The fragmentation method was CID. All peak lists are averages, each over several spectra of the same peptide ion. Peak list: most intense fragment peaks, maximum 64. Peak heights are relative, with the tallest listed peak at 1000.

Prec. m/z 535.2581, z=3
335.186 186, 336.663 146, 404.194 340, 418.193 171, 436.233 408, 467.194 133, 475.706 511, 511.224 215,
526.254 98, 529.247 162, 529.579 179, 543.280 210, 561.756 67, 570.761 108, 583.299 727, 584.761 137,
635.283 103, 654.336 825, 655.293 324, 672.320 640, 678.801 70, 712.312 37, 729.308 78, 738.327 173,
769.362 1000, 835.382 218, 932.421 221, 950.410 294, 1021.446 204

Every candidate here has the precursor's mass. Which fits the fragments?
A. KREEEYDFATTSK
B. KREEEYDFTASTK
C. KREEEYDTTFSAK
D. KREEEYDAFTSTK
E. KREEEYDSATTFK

Candidate D. Counting the matched b and y ions gives 16 for A, 15 for B, 13 for C, 19 for D and 12 for E.

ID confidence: near certain
Ion assignments:
- 335.186: y3
- 436.233: y4
- 583.299: y5
- 654.336: y6
- 769.362: y7
- 932.421: y8
- 738.327: y12^2+
- 543.280: b4
- 672.320: b5
- 336.663: b5^2+
- 835.382: b6
- 418.193: b6^2+
- 950.410: b7
- 475.706: b7^2+
- 1021.446: b8
- 511.224: b8^2+
- 584.761: b9^2+
- 635.283: b10^2+
- 678.801: b11^2+
- 526.254: b4-17
- 655.293: b5-17
- 467.194: b7-17^2+
- 529.247: parent-18^3+
- 529.579: parent-17^3+